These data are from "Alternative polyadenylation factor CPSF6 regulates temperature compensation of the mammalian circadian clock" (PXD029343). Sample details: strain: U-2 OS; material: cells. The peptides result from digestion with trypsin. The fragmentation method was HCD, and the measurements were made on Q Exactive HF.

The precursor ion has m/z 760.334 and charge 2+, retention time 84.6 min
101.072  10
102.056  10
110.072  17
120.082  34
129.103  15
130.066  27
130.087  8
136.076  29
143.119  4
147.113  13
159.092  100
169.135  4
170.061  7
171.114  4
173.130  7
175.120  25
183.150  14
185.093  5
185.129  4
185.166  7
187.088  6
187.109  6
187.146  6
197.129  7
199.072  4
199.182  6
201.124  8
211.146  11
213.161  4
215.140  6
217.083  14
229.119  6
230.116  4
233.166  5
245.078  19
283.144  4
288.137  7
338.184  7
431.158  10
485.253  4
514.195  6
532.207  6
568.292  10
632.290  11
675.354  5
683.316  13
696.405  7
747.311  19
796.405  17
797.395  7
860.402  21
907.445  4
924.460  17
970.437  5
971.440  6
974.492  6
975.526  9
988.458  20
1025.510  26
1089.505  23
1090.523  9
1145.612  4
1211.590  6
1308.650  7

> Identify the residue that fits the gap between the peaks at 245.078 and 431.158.
The spacing of 186.080 matches tryptophan (W), whose residue mass is 186.079.

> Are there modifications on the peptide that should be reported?
Modified: yes (oxidation on M8).

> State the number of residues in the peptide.
The peptide has 11 residues.

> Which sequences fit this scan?
DEWTQLDM(ox)FYR
Estimated probability: 0.99
Close rivals: none in contention

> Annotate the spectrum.
101.07  imm. Q
102.06  imm. E
120.08  imm. F
136.08  imm. Y
159.09  imm. W
175.12  y1
201.12  int(LD-CO)
217.08  a2
229.12  int(LD)
230.12  int(TQ)
245.08  b2
288.14  int(WT)
338.18  y2
431.16  b3
485.25  y3
514.20  b4-H2O
532.21  b4
568.29  y4-CH4SO
632.29  y4
683.32  y5-CH4SO
747.31  y5
796.41  y6-CH4SO
860.40  y6
924.46  y7-CH4SO
971.44  y7-NH3
988.46  y7
1025.51  y8-CH4SO
1089.51  y8
1211.59  y9-CH4SO

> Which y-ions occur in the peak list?
y1, y2, y3, y4, y5, y6, y7 and y8.

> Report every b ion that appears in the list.
b2, b3 and b4.

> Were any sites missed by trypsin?
It has none.